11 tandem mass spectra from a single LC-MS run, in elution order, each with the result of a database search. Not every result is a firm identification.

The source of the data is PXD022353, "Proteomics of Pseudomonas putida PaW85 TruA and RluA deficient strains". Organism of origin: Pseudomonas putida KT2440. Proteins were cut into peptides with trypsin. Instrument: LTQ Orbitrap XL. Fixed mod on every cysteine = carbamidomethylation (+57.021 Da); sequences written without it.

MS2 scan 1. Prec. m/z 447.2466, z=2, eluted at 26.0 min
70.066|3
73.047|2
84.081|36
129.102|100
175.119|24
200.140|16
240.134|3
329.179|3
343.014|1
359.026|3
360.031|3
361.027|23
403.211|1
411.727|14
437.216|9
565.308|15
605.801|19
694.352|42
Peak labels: y1+ +R 175.119, y3+ +FD 437.216, y4+ +K 565.308, y5+ +E 694.352, y6++ +K 411.727, b2+ +AK 200.140, b3+ +E 329.179, y6-NH3++ 403.211, imm. K-NH3 84.081
Sequence: AKEKFDR - fairly confident, 90%
Error: +2.2 ppm; Bond coverage: 5 of 6; Observed mass: 892.479 Da

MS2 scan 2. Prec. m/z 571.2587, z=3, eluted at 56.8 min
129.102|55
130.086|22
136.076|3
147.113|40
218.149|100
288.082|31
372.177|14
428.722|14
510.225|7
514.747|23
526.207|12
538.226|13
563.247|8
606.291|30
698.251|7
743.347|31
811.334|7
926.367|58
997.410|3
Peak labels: none
Sequence: no confident match
Observed mass: 1710.754 Da

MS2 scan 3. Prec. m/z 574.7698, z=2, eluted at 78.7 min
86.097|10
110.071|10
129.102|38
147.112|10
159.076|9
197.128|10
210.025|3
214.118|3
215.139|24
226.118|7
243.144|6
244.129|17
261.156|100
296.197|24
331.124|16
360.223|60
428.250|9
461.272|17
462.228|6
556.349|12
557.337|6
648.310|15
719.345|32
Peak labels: y4+ 462.228, y5+ +W 648.310, y6+ +A 719.345, b2+ +TG 159.076, b4+ +GD 331.124
Sequence: TGGDVAWTEGR - confident, 98%
Error: -0.7 ppm; Bond coverage: 5 of 10; Source protein: Acetyl-coenzyme A synthetase 2 (acsA2, Q88DW6); Observed mass: 1147.525 Da

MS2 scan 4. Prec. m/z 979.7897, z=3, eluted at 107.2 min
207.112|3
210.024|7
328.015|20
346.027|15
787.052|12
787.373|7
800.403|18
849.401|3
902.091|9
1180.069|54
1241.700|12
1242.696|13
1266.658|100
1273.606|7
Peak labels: none
Sequence: unassigned
Observed mass: 2936.347 Da

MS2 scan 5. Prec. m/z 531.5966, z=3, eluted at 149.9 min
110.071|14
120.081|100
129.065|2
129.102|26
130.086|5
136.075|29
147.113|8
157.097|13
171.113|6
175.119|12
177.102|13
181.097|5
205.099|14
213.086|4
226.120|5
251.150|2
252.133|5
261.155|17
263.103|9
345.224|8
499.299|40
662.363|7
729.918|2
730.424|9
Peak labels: none
Sequence: no confident match
Observed mass: 1591.768 Da

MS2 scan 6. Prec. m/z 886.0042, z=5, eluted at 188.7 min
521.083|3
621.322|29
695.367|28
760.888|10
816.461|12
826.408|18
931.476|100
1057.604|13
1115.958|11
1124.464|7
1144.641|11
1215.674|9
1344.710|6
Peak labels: y13++ 695.367, y14++ +M 760.888, y15++ +M 826.408, y17++ +PL 931.476, y17+++ 621.322, b19++ 1124.464, b19-NH3++ 1115.958
Sequence: QHHAFAEMEYTEDKAVMNDWMPLMMPGRPADQHIAATR - tentative, 60%
Observed mass: 4424.985 Da
Probable second peptide in the scan: IVTIEASGIAPAVMTGLK (2+), giving y8+ 816.461, y11+ 1057.604, y12+ 1144.641, y13+ 1215.674, y14+ 1344.710

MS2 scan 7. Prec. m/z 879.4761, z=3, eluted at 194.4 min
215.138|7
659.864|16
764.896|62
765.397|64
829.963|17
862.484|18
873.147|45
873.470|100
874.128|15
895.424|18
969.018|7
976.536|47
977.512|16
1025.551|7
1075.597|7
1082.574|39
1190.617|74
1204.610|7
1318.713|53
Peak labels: none
Sequence: unassigned
Observed mass: 2635.406 Da

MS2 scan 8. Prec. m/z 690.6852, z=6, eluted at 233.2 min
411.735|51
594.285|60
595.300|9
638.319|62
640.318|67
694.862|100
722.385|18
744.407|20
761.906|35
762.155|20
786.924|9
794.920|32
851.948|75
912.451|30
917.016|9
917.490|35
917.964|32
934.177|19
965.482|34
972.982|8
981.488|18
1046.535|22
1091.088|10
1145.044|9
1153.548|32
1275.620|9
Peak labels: none
Sequence: no peptide assigned
Observed mass: 4138.068 Da

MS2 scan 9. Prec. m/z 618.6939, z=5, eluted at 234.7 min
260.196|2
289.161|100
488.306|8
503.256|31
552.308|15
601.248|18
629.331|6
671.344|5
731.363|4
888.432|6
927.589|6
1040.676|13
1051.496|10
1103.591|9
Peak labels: none
Sequence: none found
Observed mass: 3088.433 Da

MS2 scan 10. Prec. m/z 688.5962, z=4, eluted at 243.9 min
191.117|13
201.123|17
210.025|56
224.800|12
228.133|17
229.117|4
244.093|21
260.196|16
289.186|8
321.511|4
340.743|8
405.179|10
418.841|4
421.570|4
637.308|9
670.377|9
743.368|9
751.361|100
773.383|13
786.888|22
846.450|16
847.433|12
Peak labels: none
Sequence: no peptide assigned
Observed mass: 2750.356 Da

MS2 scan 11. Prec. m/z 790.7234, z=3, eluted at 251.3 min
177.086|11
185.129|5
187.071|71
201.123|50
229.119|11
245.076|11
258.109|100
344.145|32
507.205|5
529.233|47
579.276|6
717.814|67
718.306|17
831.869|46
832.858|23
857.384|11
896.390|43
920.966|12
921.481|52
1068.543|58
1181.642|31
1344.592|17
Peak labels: none
Sequence: no confident match
Observed mass: 2369.148 Da